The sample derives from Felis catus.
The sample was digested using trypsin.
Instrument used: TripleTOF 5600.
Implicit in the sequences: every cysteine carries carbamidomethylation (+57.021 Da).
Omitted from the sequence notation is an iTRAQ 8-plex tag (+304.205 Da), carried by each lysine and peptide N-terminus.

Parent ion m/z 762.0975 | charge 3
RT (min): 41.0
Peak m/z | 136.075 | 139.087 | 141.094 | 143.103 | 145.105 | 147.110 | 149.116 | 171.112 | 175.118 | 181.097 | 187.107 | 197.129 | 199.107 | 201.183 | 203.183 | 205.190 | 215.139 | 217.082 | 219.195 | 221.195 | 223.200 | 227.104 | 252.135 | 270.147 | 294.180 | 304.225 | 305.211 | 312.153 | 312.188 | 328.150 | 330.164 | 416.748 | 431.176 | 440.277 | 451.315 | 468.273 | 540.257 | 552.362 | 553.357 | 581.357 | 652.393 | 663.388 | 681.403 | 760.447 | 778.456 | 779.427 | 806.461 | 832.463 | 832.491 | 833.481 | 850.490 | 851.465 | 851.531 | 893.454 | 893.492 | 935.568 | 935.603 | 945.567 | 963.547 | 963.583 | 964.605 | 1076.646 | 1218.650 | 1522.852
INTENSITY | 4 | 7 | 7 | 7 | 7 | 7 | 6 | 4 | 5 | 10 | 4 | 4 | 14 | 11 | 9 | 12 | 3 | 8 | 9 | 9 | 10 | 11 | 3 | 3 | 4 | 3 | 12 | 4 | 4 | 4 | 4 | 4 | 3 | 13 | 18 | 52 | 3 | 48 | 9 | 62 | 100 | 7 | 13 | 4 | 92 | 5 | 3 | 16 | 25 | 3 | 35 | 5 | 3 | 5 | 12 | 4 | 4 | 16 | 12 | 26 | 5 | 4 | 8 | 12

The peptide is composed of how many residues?
The peptide has 15 residues.

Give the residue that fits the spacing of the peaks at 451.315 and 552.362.
The two peaks differ by 101.047; this matches threonine (T), residue mass 101.048.

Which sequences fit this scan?
1. YIAPTILTDVDPETK, 0.99

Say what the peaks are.
imm. Y at 136.075 | internal PT-CO at 171.112 | internal PT-H2O at 181.097 | internal TI-H2O at 197.129 | internal PT at 199.107 | internal TI at 215.139 | internal TD at 217.082 | internal PTI-H2O at 294.180 | intact tag at 305.211 | internal VDP at 312.153 | internal PTI at 312.188 | internal PET at 328.150 | internal LTD at 330.164 | internal TDVD at 431.176 | a1+ at 440.277 | y1+ at 451.315 | b1+ at 468.273 | y2+ at 552.362 | a2+ at 553.357 | b2+ at 581.357 | b3+ at 652.393 | y3-H2O+ at 663.388 | y3+ at 681.403 | y4-H2O+ at 760.447 | y4+ at 778.456 | b5-H2O+ at 832.491 | b5+ at 850.490 | y5+ at 893.492 | b6-H2O+ at 945.567 | b6+ at 963.583 | b7+ at 1076.646

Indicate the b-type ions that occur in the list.
b1, b2, b3, b5, b6 and b7.